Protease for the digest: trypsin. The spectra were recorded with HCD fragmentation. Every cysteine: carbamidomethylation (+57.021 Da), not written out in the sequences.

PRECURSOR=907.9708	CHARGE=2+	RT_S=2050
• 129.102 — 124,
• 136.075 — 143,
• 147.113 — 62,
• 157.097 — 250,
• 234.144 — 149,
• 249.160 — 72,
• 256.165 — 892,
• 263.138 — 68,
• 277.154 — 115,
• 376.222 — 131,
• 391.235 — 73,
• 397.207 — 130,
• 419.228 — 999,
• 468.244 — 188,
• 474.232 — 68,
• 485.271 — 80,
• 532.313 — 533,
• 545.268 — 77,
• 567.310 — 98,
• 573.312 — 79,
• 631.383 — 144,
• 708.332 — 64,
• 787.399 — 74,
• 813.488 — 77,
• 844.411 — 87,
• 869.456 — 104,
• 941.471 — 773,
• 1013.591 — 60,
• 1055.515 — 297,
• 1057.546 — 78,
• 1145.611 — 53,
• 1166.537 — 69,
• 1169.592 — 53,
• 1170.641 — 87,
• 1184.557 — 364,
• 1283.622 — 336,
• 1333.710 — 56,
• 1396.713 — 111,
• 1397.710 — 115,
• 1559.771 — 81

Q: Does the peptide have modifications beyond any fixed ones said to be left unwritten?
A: Yes, the peptide carries carbamylation on the N-terminus.

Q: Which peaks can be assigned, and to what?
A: y1 (147.113), y2 (234.144), y3 (397.207), y4 (468.244), y5 (567.310), y7 (787.399), y8 (844.411), y9 (941.471), y10 (1055.515), y11 (1184.557), y12 (1283.622), y13 (1396.713), y14 (1559.771), b1 (157.097), b2 (256.165), b3 (419.228), b4 (532.313), b5 (631.383), y11-H2O (1166.537), a1 (129.102), a3 (391.235), int(YL-CO) (249.160), int(VY) (263.138), int(YL) (277.154), int(VYL) (376.222), int(PGGYV) (474.232), int(PGGYVA) (545.268), immonium Y (136.075), y13 13C (1397.710)

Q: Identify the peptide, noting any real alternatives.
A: [Carbamyl]-LVYLVENPGGYVAYSK
P(correct): 99%

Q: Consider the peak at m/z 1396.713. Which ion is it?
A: The m/z 1396.713 peak is y13, meaning the last 13 residues (LVENPGGYVAYSK), charge 1+.

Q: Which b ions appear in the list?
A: b1, b2, b3, b4 and b5.

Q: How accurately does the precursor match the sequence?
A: Against the calculated m/z of 907.9698, the error is +1.1 ppm.